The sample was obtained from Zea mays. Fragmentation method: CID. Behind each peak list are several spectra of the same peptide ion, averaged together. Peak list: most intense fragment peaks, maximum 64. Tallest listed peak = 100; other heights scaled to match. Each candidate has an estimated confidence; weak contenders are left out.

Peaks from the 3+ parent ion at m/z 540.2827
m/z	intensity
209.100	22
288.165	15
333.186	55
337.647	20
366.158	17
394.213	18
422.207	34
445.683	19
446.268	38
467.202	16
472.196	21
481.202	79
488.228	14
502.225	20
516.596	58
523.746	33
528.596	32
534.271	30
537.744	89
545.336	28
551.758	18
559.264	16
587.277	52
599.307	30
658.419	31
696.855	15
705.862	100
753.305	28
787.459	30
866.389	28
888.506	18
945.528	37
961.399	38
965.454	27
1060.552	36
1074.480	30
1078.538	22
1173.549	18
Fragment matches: b2 = 209.100 | y2 = 333.186 | b7^2 = 337.647 | b8^2 = 366.158 | a5 = 394.213 | b5 = 422.207 | y3 = 446.268 | b10-H2O^2 = 472.196 | b10^2 = 481.202 | y14^3 = 516.596 | prec-H2O^3 = 534.271 | b11^2 = 537.744 | y4 = 545.336 | b6 = 559.264 | b12^2 = 587.277 | y10^2 = 599.307 | y5 = 658.419 | y13-H2O^2 = 696.855 | y13^2 = 705.862 | y6 = 787.459 | y7 = 888.506 | y8 = 945.528 | b10 = 961.399 | y9 = 1060.552 | b11 = 1074.480 | b12 = 1173.549
Candidate sequences:
1. AHGGVHDGTEIVLWK (prob. 99%)
Modifications: none | Theoretical neutral mass: 1617.8263 Da | Backbone bonds with an ion: 11 of 14